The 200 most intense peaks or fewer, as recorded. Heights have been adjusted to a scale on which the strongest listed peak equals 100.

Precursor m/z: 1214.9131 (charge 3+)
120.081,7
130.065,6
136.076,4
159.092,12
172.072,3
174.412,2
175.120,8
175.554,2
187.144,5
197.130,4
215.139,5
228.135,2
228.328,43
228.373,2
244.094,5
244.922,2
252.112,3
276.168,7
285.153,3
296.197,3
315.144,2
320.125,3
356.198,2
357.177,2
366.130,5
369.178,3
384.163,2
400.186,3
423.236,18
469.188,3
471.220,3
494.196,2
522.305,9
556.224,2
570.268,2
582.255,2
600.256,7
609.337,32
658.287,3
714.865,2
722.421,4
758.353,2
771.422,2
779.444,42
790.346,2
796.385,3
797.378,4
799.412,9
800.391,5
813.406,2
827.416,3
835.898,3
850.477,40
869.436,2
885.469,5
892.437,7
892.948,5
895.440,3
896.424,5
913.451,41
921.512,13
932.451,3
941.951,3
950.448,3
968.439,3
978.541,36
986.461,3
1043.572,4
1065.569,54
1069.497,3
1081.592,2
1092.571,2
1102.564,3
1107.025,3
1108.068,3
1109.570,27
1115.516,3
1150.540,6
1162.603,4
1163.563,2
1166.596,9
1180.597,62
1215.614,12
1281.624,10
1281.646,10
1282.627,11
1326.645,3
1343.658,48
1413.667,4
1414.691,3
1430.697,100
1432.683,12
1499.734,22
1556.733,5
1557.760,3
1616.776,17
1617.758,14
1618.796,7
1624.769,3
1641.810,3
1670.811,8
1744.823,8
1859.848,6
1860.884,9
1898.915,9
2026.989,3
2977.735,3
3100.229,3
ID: LTVGYQHNPVGDFAGNLDQWSYDSGAAGLSVFTR (0.99)
PTMs: none | Calculated mass: 3641.7175 Da | Error: -0.0 ppm | Explained intensity: 76% | Bond coverage: 26 of 33 | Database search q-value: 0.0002 | Species: Kingella kingae
Peaks accounted for: 175.12 is y1 | 276.17 is y2 | 423.24 is y3 | 522.31 is y4 | 609.34 is y5 | 722.42 is y6 | 779.44 is y7 | 850.48 is y8 | 921.51 is y9 | 978.54 is y10 | 1065.57 is y11 | 1180.60 is y12 | 1343.66 is y13 | 1430.70 is y14 | 1616.78 is y15 | 1744.82 is y16 | 1859.85 is y17 | 215.14 is b2 | 799.41 is b7 | 913.45 is b8 | 1109.57 is b10 | 1166.60 is b11 | 1281.62 is b12 | 1499.73 is b14 | 1556.73 is b15 | 1670.81 is b16 | 835.90 is b16(2+) | 892.44 is b17(2+) | 1898.92 is b18 | 2026.99 is b19 | 1107.03 is b20(2+) | 1150.54 is b21(2+) | 1162.60 is y12-H2O | 1163.56 is y12-NH3 | 1326.65 is y13-NH3 | 1413.67 is y14-NH3 | 197.13 is b2-H2O | 296.20 is b3-H2O | 895.44 is b8-H2O | 896.42 is b8-NH3 | 187.14 is a2 | 771.42 is a7 | 172.07 is internal GN | 228.14 is internal NL | 244.09 is internal DQ | 315.14 is internal QW | 320.13 is internal GDF | 357.18 is internal LDQ | 366.13 is internal SYD | 369.18 is internal PVGD | 400.19 is internal GNLD | 471.22 is internal NLDQ | 120.08 is imm F | 136.08 is imm Y | 159.09 is imm W | 1282.63 is b12 iso1

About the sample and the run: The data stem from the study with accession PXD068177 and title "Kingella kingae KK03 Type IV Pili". Organism of origin: Kingella kingae PYKK081. Conditions of this sample: strain: KK03; genotype: wild type; material: purified type IV pili; medium: chocolate agar. Digested with trypsin. The instrument in this experiment was Orbitrap Exploris 480.